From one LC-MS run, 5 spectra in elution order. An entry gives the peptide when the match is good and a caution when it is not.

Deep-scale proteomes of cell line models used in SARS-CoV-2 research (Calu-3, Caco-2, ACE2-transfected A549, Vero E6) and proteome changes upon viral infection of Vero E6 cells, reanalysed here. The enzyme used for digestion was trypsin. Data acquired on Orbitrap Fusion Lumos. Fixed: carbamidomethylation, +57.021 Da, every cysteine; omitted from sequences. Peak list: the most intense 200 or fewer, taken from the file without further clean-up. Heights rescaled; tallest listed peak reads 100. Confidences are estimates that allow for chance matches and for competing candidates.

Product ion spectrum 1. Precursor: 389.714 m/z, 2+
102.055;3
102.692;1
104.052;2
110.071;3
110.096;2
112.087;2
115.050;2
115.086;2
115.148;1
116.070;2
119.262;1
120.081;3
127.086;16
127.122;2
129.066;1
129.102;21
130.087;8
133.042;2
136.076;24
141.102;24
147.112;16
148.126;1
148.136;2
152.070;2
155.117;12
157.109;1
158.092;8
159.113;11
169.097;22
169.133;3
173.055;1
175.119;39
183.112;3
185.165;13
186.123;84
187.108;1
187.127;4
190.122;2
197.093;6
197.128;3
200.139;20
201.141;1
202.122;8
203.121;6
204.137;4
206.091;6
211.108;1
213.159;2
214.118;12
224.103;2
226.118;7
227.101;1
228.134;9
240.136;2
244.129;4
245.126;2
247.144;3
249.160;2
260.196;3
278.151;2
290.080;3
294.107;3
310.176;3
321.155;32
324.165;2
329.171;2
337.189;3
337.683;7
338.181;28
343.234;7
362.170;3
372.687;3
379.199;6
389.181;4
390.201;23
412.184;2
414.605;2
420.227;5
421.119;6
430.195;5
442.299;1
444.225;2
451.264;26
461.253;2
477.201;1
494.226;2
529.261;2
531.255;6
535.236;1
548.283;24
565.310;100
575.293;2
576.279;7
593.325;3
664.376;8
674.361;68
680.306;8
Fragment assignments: -
Candidate: no reliable match

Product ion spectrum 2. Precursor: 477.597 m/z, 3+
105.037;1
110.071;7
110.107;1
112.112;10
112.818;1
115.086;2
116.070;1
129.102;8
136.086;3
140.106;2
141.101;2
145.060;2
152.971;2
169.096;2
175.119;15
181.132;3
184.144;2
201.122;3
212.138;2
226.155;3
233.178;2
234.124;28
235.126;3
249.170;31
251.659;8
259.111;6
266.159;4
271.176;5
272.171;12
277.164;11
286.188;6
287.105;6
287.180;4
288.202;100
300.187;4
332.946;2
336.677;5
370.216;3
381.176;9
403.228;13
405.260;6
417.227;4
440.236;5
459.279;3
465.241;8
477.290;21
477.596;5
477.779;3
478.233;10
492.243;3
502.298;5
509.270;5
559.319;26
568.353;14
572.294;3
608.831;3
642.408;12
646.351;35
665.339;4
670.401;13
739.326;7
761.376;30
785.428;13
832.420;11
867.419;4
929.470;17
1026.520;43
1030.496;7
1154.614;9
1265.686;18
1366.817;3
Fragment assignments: -
Candidate: none found

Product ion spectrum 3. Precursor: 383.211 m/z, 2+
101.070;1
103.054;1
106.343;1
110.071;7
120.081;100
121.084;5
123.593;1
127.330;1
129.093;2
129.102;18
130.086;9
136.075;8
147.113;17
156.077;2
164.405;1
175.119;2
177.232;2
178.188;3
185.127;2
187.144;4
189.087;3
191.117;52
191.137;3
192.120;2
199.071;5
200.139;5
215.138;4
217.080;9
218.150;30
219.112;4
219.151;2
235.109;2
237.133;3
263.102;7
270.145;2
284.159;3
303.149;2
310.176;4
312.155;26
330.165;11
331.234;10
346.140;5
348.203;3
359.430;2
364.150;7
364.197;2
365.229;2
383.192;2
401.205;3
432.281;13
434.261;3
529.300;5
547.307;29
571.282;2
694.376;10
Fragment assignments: 120.081 F immonium, 121.084 F immonium M+1, 129.102 y1-H2O, 130.086 y1-NH3, 147.113 y1, 185.127 internal LA, 187.144 internal TL-CO, 189.087 internal DT-CO, 191.117 a2, 192.120 a2 M+1, 199.071 internal DT-H2O, 200.139 y2-H2O, 215.138 internal TL, 217.080 internal DT, 218.150 y2, 219.112 b2, 219.151 y2 M+1, 235.109 internal FD-CO, 263.102 internal FD, 312.155 internal DTL-H2O, 330.165 internal DTL, 331.234 y3, 346.140 internal FDT-H2O, 364.150 internal FDT, 401.205 internal DTLA, 432.281 y4, 529.300 y5-H2O, 547.307 y5, 694.376 y6
Candidate: AFDTLAK (95%)

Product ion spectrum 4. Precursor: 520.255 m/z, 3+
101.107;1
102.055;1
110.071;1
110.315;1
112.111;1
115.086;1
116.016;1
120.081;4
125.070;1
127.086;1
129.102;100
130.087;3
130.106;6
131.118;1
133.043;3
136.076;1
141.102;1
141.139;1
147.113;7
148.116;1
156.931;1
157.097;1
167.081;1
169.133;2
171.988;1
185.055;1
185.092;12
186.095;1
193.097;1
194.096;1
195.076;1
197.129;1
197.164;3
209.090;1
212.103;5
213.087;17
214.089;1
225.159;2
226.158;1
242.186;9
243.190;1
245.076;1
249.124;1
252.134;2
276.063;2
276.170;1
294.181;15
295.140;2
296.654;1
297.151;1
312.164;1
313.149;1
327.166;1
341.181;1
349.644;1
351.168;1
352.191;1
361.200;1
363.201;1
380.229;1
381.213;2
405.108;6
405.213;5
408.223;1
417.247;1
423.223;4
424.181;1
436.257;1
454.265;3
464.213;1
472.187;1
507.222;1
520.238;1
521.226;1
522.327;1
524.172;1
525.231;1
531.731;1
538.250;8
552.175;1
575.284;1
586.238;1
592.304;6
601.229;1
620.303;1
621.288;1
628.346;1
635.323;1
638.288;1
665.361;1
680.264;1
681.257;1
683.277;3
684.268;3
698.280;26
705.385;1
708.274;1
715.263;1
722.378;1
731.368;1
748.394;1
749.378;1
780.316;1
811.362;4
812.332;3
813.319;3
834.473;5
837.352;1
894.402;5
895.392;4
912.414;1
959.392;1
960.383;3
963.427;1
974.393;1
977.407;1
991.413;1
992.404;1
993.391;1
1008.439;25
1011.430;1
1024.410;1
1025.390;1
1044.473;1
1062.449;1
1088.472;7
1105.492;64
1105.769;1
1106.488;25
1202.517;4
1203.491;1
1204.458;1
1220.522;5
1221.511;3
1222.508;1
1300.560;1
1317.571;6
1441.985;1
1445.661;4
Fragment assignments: -
Candidate: no reliable match

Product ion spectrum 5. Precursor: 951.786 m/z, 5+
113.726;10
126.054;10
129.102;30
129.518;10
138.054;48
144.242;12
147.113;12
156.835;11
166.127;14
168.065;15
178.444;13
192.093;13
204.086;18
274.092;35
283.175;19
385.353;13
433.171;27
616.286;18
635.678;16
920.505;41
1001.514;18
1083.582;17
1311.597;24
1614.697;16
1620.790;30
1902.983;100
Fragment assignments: -
Candidate: no confident match